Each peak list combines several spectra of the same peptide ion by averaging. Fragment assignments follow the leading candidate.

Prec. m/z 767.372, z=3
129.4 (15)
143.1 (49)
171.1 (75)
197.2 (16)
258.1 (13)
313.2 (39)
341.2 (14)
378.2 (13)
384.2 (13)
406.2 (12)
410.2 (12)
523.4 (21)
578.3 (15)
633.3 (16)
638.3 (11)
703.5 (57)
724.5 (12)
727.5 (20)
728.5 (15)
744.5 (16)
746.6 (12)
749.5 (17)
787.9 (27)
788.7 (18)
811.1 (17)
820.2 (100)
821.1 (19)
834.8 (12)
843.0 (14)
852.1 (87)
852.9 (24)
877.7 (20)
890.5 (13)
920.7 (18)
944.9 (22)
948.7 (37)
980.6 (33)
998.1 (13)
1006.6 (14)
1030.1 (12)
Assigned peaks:
y5	523.4
y6	638.3
y15(2+)	746.6
y18(2+)	852.1
y20(2+)	944.9
y21(2+)	980.6
y22(2+)	1030.1
b2	171.1
b4	341.2
y18-18(2+)	843.0
a2	143.1
a4	313.2
a5	384.2
a9	724.5
Possible identities:
1) VAAVAADPGGGHGAVLTM[+15.9949]ADGTAM[+15.9949]K, 90%
Mods: oxidation on M18 and oxidation on M24
Molecular formula: C95H158N28O34S2
Cleavages seen: 8 of 24
Order taken from the database: V1-A2, A6-D7, P8-G10, G11-A19, G21-K25

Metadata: The sample analysed here came from Zea mays. Which fragmentation method? HCD. The fragment scans are low resolution (about ±0.5 m/z).